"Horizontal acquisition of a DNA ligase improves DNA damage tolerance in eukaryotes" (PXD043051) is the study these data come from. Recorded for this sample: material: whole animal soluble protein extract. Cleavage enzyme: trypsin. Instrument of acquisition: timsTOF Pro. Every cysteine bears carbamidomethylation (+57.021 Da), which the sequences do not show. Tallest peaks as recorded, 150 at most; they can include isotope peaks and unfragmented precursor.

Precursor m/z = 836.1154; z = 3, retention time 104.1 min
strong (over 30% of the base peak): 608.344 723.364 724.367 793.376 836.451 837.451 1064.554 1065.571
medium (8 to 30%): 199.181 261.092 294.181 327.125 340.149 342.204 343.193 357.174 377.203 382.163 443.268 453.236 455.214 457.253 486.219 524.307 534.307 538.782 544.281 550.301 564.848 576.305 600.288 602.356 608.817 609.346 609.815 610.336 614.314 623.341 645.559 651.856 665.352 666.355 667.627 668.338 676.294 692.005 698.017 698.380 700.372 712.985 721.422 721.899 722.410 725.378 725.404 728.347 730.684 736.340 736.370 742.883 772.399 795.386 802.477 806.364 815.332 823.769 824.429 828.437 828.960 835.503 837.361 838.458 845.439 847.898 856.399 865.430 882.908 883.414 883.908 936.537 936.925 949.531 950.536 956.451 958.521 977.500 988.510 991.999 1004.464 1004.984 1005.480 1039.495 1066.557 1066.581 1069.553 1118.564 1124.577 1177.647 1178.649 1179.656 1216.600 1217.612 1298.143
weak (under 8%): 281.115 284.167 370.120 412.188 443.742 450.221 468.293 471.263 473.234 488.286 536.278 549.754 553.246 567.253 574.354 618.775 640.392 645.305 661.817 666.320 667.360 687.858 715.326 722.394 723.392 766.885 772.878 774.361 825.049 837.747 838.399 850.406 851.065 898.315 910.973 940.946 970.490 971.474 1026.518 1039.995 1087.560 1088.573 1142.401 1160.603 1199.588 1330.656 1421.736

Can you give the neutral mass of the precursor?
Neutral mass: 2505.324 Da; formula: (m/z − 1.00728) × 3.

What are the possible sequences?
EVLFLNELEEILDIIDSQVFK, probability 99%

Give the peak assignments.
  294.181 y2
  608.344 y5
  723.364 y6
  949.531 y8
  1064.554 y9
  1177.647 y10
  342.204 b3
  602.356 b5
  845.439 b7
  958.521 b8
  1087.560 b9
  1216.600 b10
  1160.603 y10-17
  471.263 b4-18
  698.380 b6-18
  1069.553 b9-18
  1199.588 b10-17
  574.354 a5
  357.174 internal-LNE
  486.219 internal-NELE
  488.286 internal-LFLN
  609.346 y5 iso1
  724.367 y6 iso1
  950.536 y8 iso1
  1178.649 y10 iso1
  1179.656 y10 iso2
  1217.612 b10 iso1

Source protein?
Nuclear pore complex protein Nup98-Nup96 (OXD698_LOCUS17371, A0A819APQ0, Adineta steineri), residues 1046 to 1066; the same sequence is also encoded elsewhere (other genes: 5).

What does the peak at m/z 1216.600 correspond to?
Ion: b10. m/z: 1216.600. Corresponds to the first 10 residues (EVLFLNELEE), charge 1+.

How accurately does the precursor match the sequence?
Taking 836.1158 as the calculated m/z, the error equals -0.4 ppm.

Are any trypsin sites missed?
It has none.